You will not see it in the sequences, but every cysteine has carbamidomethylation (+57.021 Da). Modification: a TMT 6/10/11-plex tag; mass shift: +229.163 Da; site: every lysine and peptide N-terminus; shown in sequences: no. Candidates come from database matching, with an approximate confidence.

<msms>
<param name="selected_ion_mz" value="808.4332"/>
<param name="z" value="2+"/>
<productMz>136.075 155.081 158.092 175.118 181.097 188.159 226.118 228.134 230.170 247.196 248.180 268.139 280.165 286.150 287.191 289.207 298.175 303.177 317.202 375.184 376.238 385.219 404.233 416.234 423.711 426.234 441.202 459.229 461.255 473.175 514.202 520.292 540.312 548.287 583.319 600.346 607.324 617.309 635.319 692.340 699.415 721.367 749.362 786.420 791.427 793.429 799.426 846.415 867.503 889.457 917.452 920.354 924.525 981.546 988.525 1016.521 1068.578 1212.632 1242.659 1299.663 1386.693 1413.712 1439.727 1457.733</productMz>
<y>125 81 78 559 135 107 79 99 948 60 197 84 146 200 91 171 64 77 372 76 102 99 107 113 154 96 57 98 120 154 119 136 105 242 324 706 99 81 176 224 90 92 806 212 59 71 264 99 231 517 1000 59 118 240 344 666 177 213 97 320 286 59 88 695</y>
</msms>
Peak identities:
m/z 175.118: y1 +R
m/z 303.177: y2 +Q
m/z 600.346: y5 +PTV
m/z 699.415: y6 +V
m/z 867.503: y8 +PA
m/z 924.525: y9 +G
m/z 981.546: y10 +G
m/z 1068.578: y11 +S
m/z 1212.632: y13 +GS
m/z 1299.663: y14 +S
m/z 317.202: b1 +S
m/z 404.233: b2 +S
m/z 461.255: b3 +G
m/z 548.287: b4 +S
m/z 635.319: b5 +S
m/z 692.340: b6 +G
m/z 749.362: b7 +G
m/z 846.415: b8 +P
m/z 917.452: b9 +A
m/z 1016.521: b10 +V
m/z 158.092: y1-NH3
m/z 286.150: y2-NH3
m/z 385.219: y3-NH3
m/z 583.319: y5-NH3
m/z 617.309: b5-H2O
m/z 289.207: a1
m/z 376.238: a2
m/z 520.292: a4
m/z 607.324: a5
m/z 721.367: a7
m/z 889.457: a9
m/z 988.525: a10
m/z 799.426: parent-H2O++
m/z 155.081: internal GP
m/z 226.118: internal GPA
m/z 228.134: internal VQ
m/z 280.165: internal VPT-H2O
m/z 298.175: internal VPT
m/z 426.234: internal PTVQ
m/z 230.170: whole tag
Suggested sequence: SSGSSGGPAVPTVQR (very strong, 99%)
Modified residues: only the fixed ones; Molecular formula: C64[13C]4H115N20[15N]O24; Calculated mass: 1614.8528 Da; Matched intensity: 76%; Bond coverage: 12 of 14; Source protein: Staphylococcal nuclease domain-containing protein 1 (Snd1, Q78PY7); Termini: one end was not made by the enzyme; Order not fixed by the main ion series: P11-V13

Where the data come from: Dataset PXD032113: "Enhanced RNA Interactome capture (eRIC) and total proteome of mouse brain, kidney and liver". The specimen is from Mus musculus. Recorded for this sample: strain: C57BL/6J; genotype: wild type. Proteins were proteolysed with trypsin. Measurements were performed with Orbitrap Fusion Lumos as the instrument.